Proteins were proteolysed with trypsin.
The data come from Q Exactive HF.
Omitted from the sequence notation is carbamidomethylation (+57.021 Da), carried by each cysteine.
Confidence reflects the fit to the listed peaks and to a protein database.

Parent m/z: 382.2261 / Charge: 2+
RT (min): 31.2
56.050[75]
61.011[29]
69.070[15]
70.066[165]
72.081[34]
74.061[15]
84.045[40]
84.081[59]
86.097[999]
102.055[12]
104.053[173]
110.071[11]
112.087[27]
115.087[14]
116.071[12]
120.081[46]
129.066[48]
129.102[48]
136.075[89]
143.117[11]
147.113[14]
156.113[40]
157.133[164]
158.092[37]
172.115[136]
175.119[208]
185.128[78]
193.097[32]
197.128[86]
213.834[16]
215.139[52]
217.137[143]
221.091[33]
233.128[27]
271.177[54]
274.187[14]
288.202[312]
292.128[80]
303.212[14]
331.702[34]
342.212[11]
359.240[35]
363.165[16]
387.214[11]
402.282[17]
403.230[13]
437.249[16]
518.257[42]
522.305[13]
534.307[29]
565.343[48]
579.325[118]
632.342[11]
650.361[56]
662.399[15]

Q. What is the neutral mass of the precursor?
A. 762.438 Da, found by subtracting 1.00728 from the m/z and multiplying the difference by 2.

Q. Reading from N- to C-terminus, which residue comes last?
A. The residue is arginine (R).

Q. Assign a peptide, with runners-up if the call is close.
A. LAGYAIR (prob. 0.99)

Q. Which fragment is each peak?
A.
* 175.12 = y1
* 288.20 = y2
* 359.24 = y3
* 522.31 = y4
* 579.33 = y5
* 650.36 = y6
* 185.13 = b2
* 158.09 = y1-NH3
* 271.18 = y2-NH3
* 342.21 = y3-NH3
* 157.13 = a2
* 129.07 = int(AG)
* 193.10 = int(GY-CO)
* 221.09 = int(GY)
* 292.13 = int(AGY)
* 363.17 = int(AGYA)
* 86.10 = imm(L/I)
* 112.09 = imm(R-NH3)
* 136.08 = imm(Y)

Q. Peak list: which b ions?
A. b2.

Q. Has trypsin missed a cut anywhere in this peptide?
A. Missed cleavages: none.